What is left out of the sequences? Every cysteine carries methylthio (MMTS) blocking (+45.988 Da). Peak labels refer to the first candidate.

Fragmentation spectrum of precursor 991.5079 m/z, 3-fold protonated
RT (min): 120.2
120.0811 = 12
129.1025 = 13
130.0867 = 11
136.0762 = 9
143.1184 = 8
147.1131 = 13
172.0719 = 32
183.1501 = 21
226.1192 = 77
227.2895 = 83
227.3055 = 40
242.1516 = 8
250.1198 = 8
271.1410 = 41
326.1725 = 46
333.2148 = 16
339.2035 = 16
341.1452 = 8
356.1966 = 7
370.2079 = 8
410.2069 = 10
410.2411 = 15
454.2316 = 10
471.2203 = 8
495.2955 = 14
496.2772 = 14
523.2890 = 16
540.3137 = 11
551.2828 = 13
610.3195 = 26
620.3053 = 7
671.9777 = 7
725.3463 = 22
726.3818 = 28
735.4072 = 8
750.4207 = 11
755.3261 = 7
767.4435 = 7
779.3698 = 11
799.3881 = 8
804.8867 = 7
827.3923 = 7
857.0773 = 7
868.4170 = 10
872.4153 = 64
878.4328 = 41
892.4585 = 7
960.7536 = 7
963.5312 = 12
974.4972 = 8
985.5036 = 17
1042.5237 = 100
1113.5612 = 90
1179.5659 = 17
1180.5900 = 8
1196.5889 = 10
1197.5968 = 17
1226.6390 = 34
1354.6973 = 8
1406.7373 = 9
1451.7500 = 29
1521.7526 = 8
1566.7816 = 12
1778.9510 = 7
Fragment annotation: imm. F = 120.0811; y1-H2O = 129.1025; y1-NH3 = 130.0867; imm. Y = 136.0762; y1 = 147.1131; b2 = 172.0719; internal PQ = 226.1192; internal LQ = 242.1516; b3 = 271.1410; internal PID = 326.1725; y3 = 333.2148; internal PQL = 339.2035; internal DPQ = 341.1452; b4 = 370.2079; b5-NH3 = 410.2069; internal PQLA = 410.2411; internal IDPQ = 454.2316; internal NLQD = 471.2203; y4 = 496.2772; b6-NH3 = 523.2890; b6 = 540.3137; internal PIDPQ = 551.2828; y5 = 610.3195; y6 = 725.3463; y13++ = 726.3818; b8-NH3 = 750.4207; b8 = 767.4435; y7 = 872.4153; y8 = 985.5036; y9 = 1042.5237; y10 = 1113.5612; b12-NH3 = 1179.5659; b12 = 1196.5889; y11 = 1226.6390; y12 = 1354.6973; b14 = 1406.7373; y13 = 1451.7500; b15 = 1521.7526; y14 = 1566.7816
Match: GNVVGLNLQDGEPIDPQLAGIFDNYSVK - very strong
Error: +3.1 ppm
Share of listed intensity explained: 71%
Bond coverage: 19 of 27

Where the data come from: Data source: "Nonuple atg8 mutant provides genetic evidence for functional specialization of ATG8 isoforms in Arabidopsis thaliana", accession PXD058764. Organism: Arabidopsis thaliana. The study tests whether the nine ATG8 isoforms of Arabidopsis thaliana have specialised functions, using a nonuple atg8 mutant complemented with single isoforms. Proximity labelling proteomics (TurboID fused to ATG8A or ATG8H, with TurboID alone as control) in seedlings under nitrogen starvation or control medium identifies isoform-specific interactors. Sample conditions: strain: Col-0; material: seedlings, 7-day-old; extract: streptavidin pull-down of biotinylated proteins, on-bead trypsin digest. The digesting enzyme was trypsin. Which instrument and fragmentation? Orbitrap Exploris 480 and HCD.